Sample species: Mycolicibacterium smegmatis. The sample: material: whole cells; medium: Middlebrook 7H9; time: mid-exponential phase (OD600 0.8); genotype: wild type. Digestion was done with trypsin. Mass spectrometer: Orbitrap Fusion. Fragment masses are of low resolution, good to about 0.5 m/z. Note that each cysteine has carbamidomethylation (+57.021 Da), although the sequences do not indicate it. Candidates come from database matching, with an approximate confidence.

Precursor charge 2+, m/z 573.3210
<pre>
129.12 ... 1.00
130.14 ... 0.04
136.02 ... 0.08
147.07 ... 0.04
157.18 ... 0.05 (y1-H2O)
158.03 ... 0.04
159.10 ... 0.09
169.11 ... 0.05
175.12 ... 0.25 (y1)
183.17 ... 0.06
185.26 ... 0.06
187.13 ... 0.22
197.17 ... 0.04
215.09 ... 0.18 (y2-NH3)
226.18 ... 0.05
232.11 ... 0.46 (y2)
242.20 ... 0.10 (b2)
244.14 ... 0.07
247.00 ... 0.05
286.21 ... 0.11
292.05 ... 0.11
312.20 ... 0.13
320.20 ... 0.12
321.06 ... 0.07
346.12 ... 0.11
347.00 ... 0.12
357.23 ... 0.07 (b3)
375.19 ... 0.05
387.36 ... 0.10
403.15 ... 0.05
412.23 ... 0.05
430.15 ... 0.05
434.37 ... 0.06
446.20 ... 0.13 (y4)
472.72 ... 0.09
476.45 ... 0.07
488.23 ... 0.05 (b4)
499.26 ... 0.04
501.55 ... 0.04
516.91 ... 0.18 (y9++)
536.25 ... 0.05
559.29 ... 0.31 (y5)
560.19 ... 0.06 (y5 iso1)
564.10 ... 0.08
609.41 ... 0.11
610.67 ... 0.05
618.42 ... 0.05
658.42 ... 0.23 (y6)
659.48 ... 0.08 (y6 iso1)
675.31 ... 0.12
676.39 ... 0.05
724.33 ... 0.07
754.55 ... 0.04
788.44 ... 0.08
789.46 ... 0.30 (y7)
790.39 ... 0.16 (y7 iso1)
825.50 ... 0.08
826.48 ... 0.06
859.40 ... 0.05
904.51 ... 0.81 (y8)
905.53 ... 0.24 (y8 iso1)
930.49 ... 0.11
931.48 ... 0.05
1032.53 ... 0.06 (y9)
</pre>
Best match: IKDMVIVDGR [99%]
Modified residues: none
Elemental formula: C49H88N14O15S
Theoretical neutral mass: 1144.6274 Da
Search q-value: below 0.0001
Stretches of unproven order: V7-D8